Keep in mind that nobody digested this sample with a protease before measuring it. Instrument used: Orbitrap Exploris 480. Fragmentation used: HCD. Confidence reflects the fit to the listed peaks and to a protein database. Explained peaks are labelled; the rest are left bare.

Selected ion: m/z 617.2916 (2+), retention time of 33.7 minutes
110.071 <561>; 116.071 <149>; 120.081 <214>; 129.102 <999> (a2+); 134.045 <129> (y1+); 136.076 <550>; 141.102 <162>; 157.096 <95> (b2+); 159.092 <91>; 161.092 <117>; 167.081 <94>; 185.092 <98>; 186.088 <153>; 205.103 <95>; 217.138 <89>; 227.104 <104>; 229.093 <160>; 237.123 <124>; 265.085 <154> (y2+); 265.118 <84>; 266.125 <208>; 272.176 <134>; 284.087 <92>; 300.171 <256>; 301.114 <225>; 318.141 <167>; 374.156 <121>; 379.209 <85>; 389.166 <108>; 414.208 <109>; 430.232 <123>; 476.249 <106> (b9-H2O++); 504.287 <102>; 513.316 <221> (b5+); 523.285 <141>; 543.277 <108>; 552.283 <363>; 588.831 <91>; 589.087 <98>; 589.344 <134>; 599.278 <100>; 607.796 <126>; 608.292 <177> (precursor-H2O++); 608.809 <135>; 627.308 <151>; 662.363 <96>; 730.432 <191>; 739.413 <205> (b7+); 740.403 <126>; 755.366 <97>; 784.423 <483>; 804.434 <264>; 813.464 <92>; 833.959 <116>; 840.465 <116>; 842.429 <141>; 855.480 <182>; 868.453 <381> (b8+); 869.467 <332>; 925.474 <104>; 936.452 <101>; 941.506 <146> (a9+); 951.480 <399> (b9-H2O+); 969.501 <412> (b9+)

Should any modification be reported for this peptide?
No reportable modification.

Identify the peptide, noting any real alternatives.
VGRSLPEETMD
Match probability: 0.99

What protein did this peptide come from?
Sulfotransferase 1A3 (SULT1A3, P0DMM9, Homo sapiens), residues 211 to 221.

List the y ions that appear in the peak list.
y1 and y2.

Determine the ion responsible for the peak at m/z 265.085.
Assignment for m/z 265.085: y2+, i.e. the last 2 residues (MD), charge 1+.